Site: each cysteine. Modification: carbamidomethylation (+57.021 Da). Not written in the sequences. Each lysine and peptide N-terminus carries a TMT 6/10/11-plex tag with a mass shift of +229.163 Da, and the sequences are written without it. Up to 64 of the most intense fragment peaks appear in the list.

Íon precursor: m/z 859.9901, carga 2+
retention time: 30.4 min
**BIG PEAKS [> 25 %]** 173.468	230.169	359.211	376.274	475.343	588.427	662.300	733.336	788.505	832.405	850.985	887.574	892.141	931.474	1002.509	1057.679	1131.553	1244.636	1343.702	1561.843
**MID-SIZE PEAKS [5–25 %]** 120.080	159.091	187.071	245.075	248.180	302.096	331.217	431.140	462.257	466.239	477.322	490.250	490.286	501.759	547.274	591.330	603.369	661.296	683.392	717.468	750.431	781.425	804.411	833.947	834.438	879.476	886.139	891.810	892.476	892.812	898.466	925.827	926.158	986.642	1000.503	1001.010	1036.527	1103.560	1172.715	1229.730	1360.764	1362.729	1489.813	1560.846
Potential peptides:
* EMGDAVVAELVK - very high
Chemical formula: C70[13C]8H133N15[15N]2O23S
Precursor error: -2.0 ppm
Cleavages seen: 11 of 11
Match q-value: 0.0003
Protein: 3-isopropylmalate dehydrogenase (CTHT_0023800, G0S522)
Measured neutral mass: 1717.966 Da
Order taken from the database: none
Fragment assignments: 376.274 y1, 475.343 y2, 588.427 y3, 717.468 y4, 788.505 y5, 887.574 y6, 986.642 y7, 1057.679 y8, 1172.715 y9, 1229.730 y10, 1360.764 y11, 359.211 b1, 490.250 b2, 547.274 b3, 662.300 b4, 733.336 b5, 832.405 b6, 931.474 b7, 1002.509 b8, 1131.553 b9, 1244.636 b10, 1343.702 b11, 331.217 a1, 462.257 a2, 804.411 a6, 1103.560 a9, 850.985 precursor-H2O²⁺, 187.071 int DA, 230.169 whole tag

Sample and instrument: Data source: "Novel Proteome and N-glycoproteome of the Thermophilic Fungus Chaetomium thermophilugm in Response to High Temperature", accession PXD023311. This one is from Thermochaetoides thermophila. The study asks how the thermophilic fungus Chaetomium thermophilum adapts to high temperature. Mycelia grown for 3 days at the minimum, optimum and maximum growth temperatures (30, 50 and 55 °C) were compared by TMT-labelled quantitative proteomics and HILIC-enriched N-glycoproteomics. Sample conditions: strain: CGMCC 3.17990; material: mycelium; medium: CCM medium; time: 3 days growth; temperature: 30, 50 and 55 °C mixed in one TMT set; fraction: 12. The digesting enzyme was trypsin. Note that the data were acquired on Q Exactive Plus with HCD fragmentation.